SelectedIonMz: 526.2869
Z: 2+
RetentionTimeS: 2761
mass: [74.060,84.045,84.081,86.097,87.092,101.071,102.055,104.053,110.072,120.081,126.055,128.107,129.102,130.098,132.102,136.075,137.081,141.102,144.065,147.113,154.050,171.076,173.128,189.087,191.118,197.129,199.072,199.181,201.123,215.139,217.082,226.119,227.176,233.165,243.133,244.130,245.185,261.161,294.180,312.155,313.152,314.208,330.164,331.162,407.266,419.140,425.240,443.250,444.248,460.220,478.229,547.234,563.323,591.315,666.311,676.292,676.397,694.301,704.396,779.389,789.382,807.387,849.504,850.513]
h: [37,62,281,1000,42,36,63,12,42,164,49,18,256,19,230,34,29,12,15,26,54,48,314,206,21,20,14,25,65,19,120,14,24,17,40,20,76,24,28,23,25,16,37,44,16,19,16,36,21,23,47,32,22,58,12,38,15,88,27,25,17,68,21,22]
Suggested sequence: SESDKFILL
Match confidence: 98%
Molecular formula: C48H78N10O16; Precursor error: -0.5 ppm; Intensity explained: 63%; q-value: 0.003; Protein's organism: Homo sapiens; Stretches of unproven order: S1-E2, S3-D4
Identified fragments: 84.045 [imm(E-H2O)]; 84.081 [imm(K-NH3)]; 86.097 [imm(L/I)]; 102.055 [imm(E)]; 120.081 [imm(F)]; 132.102 [y1]; 189.087 [a2]; 199.072 [b2-H2O]; 217.082 [b2]; 227.176 [y2-H2O]; 233.165 [internal FI-CO]; 244.130 [internal DK]; 245.185 [y2]; 261.161 [internal FI]; 313.152 [internal SDK-H2O]; 331.162 [internal SDK]; 419.140 [b4]; 478.229 [internal SDKF]; 547.234 [b5]; 666.311 [a6]; 676.292 [b6-H2O]; 694.301 [b6]; 779.389 [a7]; 789.382 [b7-H2O]; 807.387 [b7]

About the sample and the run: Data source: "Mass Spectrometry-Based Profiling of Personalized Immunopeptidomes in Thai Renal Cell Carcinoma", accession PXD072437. Sample from Homo sapiens. Sample details: material: kidney tumour tissue; clinical group: renal cell carcinoma; extract: HLA class I immunopeptides (W6/32 immunoprecipitation); fraction: 7. Digestion protocol: none (no protease). The mass spectrometer was Q Exactive HF.